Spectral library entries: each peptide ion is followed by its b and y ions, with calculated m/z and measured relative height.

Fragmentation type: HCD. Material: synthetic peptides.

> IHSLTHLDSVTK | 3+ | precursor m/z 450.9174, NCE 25
550.8010 | 100 y10(2+); 251.1503 | 38 b2; 619.3304 | 29 y11(2+); 450.7429 | 17 y8(2+); 549.2878 | 17 y5
662.3719 | 17 y6; 345.1901 | 14 b6(2+); 147.1128 | 12 y1; 400.2191 | 9 y7(2+); 248.1605 | 8 y2
434.2609 | 8 y4; 502.7616 | 7 b9(2+); 507.2849 | 5 y9(2+); 331.6896 | 4 y6(2+); 401.7321 | 4 b7(2+)
459.2456 | 4 b8(2+); 552.3140 | 4 b5; 602.8196 | 4 b11(2+); 799.4308 | 4 y7; 338.1823 | 3 b3
689.3729 | 3 b6; 900.4785 | 3 y8

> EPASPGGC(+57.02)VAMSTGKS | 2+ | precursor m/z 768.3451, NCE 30
1151.5183 | 100 y12; 576.2628 | 92 y12(2+); 479.2460 | 28 y5; 681.3236 | 21 y7; 619.7788 | 19 y13(2+)
610.2865 | 17 y6; 1054.4656 | 16 y11; 1238.5504 | 14 y13; 291.1663 | 13 y3; 392.2140 | 12 y4
997.4442 | 12 y10; 385.1718 | 10 b4; 703.8238 | 8 y15(2+); 780.3920 | 7 y8; 234.1448 | 6 y2
940.4227 | 6 y9; 1309.5875 | 6 y14; 227.1026 | 5 b2; 298.1397 | 4 b3; 855.3665 | 2 b9
926.4036 | 2 b10; 1057.4441 | 2 b11

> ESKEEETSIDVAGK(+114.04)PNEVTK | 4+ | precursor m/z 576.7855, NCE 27
687.3672 | 100 y6; 636.3331 | 57 y11(2+); 529.2855 | 42 y9(2+); 736.3912 | 27 y13(2+); 692.8752 | 23 y12(2+)
578.8196 | 21 y10(2+); 986.5266 | 20 y8; 493.7669 | 18 y8(2+); 344.1872 | 16 y6(2+); 1057.5636 | 13 y9
786.9150 | 11 y14(2+); 465.2562 | 8 y7(2+); 248.1605 | 7 y2; 920.3843 | 7 b8; 574.7513 | 6 b10(2+)
732.3046 | 6 b6; 147.1128 | 4 y1; 347.2289 | 4 y3; 929.5051 | 4 y7; 1148.4954 | 4 b10
524.9458 | 3 y14(3+); 572.2759 | 3 b15(3+); 590.3144 | 3 y5; 603.2620 | 3 b5; 833.3523 | 3 b7
366.6559 | 2 b6(2+); 462.2525 | 2 y12(3+); 476.2715 | 2 y4; 624.2855 | 2 b11(2+); 696.6867 | 2 y18(3+)
725.6974 | 2 y19(3+); 217.0819 | 1 b2; 460.6958 | 1 b8(2+); 474.2195 | 1 b4; 1271.6591 | 1 y11

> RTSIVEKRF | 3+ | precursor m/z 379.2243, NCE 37
345.1881 | 100 b3; 458.2722 | 70 b4; 579.3250 | 61 y4; 450.2823 | 51 y3; 678.3933 | 24 y5
322.1874 | 13 y2; 258.1561 | 8 b2; 557.3406 | 7 b5; 339.7003 | 2 y5(2+); 396.2423 | 2 y6(2+)
686.3832 | 1 b6

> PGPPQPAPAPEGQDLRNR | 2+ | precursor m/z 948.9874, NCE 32
871.9503 | 100 y16(2+); 558.3470 | 80 y4; 477.2456 | 36 b5; 900.4610 | 34 y17(2+); 858.4540 | 31 y7
1039.5208 | 29 b11; 1339.6277 | 25 b14; 645.3355 | 20 b7; 175.1190 | 17 y1; 710.8682 | 17 y13(2+)
1420.7291 | 15 y13; 155.0815 | 13 b2; 813.4254 | 10 b9; 1252.6393 | 9 y11; 252.1343 | 5 b3
823.4239 | 5 y15(2+); 1084.5494 | 5 y9; 289.1619 | 4 y2; 349.1870 | 3 b4

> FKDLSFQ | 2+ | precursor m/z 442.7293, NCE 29
147.0764 | 100 y1; 294.1448 | 23 y2; 591.3137 | 23 b5; 737.3828 | 16 y6; 738.3821 | 16 b6
391.1976 | 13 b3; 276.1707 | 11 b2; 504.2816 | 7 b4; 381.1768 | 3 y3

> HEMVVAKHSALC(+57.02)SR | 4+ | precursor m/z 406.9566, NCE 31
422.1816 | 100 y3; 497.2177 | 60 b4; 398.1493 | 54 b3; 535.2657 | 54 y4; 267.1088 | 50 b2
415.7005 | 50 y7(2+); 693.3348 | 47 y6; 175.1190 | 45 y1; 262.1510 | 33 y2; 515.2665 | 30 y9(2+)
545.7767 | 29 b10(2+); 830.3937 | 27 y7; 606.3028 | 21 y5; 564.8008 | 20 y10(2+); 510.2582 | 19 b9(2+)
466.7422 | 16 b8(2+); 479.7480 | 12 y8(2+); 596.2861 | 9 b5; 311.4972 | 7 b8(3+); 744.3765 | 7 y13(2+)
667.3232 | 6 b6; 602.3188 | 5 b11(2+); 211.5945 | 4 y3(2+); 340.5079 | 4 b9(3+); 268.1365 | 3 y4(2+)
347.1711 | 3 y6(2+); 376.8696 | 3 y10(3+); 398.2127 | 3 b7(2+); 401.8816 | 3 b11(3+); 614.3350 | 3 y11(2+)
795.4182 | 3 b7

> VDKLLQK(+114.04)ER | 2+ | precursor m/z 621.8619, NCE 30
787.4421 | 100 y5; 900.5261 | 67 y6; 514.8142 | 61 y7(2+); 674.3580 | 48 y4; 572.3276 | 36 y8(2+)
456.2816 | 27 b4; 546.2994 | 23 y3; 175.1190 | 14 y1; 343.1976 | 12 b3; 569.3657 | 10 b5
304.1616 | 7 y2